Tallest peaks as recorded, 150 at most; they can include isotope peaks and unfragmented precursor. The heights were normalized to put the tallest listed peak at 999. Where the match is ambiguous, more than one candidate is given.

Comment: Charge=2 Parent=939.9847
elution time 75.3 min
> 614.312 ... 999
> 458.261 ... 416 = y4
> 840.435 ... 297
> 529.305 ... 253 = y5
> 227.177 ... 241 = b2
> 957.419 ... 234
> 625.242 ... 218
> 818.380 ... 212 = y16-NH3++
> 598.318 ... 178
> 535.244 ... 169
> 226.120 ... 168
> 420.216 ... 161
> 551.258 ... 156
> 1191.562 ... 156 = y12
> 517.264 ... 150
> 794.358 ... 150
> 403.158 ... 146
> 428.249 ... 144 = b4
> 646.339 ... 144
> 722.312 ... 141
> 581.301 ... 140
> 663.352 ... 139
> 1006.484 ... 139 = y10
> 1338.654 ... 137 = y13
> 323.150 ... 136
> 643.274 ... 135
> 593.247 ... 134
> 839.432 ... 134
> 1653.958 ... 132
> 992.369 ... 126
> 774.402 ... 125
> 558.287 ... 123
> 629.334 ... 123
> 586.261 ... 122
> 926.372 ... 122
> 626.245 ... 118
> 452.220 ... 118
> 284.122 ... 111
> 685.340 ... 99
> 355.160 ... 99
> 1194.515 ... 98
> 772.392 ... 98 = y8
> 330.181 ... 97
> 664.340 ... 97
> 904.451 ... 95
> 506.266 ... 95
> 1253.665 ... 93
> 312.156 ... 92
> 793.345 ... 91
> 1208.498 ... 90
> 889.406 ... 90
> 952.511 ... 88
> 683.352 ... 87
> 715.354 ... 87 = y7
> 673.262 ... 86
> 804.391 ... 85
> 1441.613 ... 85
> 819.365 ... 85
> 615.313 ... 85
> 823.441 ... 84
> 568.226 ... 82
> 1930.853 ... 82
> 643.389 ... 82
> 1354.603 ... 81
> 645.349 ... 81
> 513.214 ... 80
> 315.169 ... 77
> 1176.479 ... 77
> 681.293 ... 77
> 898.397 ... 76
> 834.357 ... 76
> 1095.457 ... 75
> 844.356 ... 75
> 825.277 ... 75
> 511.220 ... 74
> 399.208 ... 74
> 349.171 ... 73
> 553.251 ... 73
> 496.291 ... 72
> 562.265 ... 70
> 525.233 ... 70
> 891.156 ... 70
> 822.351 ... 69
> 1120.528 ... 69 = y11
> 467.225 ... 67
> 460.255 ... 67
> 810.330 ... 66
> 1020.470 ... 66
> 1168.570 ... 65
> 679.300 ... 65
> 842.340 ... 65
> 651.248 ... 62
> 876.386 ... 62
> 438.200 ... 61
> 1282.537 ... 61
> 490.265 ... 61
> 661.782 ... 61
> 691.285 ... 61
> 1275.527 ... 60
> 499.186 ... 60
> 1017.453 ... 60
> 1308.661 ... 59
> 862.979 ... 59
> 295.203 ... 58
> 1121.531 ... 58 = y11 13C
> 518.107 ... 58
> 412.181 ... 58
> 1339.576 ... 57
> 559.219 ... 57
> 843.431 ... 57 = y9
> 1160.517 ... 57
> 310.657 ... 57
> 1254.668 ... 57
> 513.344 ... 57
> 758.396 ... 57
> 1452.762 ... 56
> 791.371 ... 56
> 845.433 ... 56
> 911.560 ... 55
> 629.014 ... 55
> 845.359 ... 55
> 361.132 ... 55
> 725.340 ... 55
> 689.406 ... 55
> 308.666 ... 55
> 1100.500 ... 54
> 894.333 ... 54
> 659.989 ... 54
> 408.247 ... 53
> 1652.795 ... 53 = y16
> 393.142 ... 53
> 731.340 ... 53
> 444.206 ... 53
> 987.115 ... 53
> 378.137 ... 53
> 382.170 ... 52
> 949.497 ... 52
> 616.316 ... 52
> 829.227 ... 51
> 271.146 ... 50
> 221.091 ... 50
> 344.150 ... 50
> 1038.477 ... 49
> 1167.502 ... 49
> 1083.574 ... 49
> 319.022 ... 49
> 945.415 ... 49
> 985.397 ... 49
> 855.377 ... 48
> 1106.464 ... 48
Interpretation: LLSNLFANYAGADAPVDK
How sure: very high
Modifications: none | Monoisotopic mass: 1877.9523 Da | Mass error: +1.3 ppm | Explained intensity: 15% | Bond coverage: 11 of 17 | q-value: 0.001 | Taxon: Rattus norvegicus

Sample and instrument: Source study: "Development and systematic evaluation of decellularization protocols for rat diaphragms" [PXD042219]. Derived from Rattus norvegicus. Digestion of the proteins employed trypsin. Data were collected on impact II.